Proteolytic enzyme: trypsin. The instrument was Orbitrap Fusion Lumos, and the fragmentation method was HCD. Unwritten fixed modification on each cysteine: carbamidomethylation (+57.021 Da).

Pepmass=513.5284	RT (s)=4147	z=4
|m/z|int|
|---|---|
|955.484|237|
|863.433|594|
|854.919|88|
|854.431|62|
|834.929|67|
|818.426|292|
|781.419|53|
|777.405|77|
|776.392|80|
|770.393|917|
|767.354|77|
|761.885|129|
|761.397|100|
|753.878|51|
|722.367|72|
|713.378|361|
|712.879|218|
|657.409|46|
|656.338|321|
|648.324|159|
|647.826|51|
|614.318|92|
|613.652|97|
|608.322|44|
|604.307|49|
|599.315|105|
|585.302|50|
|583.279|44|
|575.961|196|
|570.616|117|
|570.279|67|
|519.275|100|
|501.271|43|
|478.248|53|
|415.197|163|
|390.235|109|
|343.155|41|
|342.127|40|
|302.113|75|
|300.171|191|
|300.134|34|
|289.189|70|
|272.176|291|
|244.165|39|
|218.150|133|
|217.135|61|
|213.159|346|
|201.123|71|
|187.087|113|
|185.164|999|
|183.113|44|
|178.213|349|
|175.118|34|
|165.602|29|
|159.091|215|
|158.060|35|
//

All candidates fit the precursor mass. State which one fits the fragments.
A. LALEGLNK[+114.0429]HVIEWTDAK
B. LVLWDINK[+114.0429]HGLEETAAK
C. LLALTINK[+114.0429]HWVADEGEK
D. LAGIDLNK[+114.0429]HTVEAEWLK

B (LVLWDINK[+114.0429]HGLEETAAK). Matches among the b and y ions: 2 for A, 17 for B, 2 for C and 0 for D.

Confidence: 99%
Annotation: y2+ at 218.150; y3+ at 289.189; y4+ at 390.235; y5+ at 519.275; y6+ at 648.324; y7+ at 761.397; y8+ at 818.426; y9+ at 955.484; y9++ at 478.248; y10++ at 599.315; y11++ at 656.338; y12++ at 712.879; y13++ at 770.393; y14++ at 863.433; y14+++ at 575.961; y15+++ at 613.652; b2+ at 213.159; y2-NH3+ at 201.123; y5-H2O+ at 501.271; y11-NH3++ at 647.826; y13-NH3++ at 761.885; y14-H2O++ at 854.431; y14-NH3++ at 854.919; a2+ at 185.164; internal LW-CO at 272.176; internal LW at 300.171; internal WD at 302.113; internal LWD at 415.197; internal DINK[+114.0429] at 585.302; W immonium at 159.091; y12++ isotope at 713.378